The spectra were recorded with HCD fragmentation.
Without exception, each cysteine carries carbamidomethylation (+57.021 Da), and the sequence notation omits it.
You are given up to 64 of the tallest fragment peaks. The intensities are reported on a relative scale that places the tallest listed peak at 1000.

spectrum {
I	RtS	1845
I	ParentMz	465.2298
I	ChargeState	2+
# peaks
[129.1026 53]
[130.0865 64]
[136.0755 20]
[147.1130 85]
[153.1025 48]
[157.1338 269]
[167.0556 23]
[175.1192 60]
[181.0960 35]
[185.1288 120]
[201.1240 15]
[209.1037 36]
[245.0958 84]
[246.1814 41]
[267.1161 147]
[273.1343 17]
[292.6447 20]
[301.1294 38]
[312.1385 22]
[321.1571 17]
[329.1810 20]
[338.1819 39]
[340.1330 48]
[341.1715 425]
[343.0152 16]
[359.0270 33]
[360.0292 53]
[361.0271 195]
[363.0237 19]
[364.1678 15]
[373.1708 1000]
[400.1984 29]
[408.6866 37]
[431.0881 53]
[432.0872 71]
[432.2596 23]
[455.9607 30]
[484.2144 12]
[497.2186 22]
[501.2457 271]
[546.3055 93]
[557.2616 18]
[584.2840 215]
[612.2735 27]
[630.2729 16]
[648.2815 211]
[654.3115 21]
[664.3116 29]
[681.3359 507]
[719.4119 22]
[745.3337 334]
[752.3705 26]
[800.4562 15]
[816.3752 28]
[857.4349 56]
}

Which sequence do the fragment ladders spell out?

Precursor at m/z 465.2298 and 2+, hence neutral mass 928.445 Da.

Starting from water plus a proton (19.018), the y series reads from the C-terminus:
y1 175.1192: +156.1014 = R
y2 338.1819: +163.0627 = Y
y3 501.2457: +163.0638 = Y
y4 648.2815: +147.0358 = M(+15.99)
y5 745.3337: +97.0522 = P
y6 816.3752: +71.0415 = A
End of the y ladder to MH+: 113.08 = L/I

This spectrum was matched to LAPM(ox)YYR, which has a computed mass of 928.448 Da. These steps cannot tell L from I.

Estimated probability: 0.99
Ion assignments: y(1) = 175.1192, y(2) = 338.1819, y(3) = 501.2457, y(4) = 648.2815, y(5) = 745.3337, y(5)(2+) = 373.1708, y(6) = 816.3752, y(6)(2+) = 408.6866, b(2) = 185.1288, y(2)-NH3 = 321.1571, y(3)-NH3 = 484.2144, y(4)-CH4SO = 584.2840, y(4)-H2O = 630.2729, y(5)-CH4SO = 681.3359, y(5)-CH4SO(2+) = 341.1715, y(6)-CH4SO = 752.3705, a(2) = 157.1338, internal-PM(ox) = 245.0958, Y immonium = 136.0755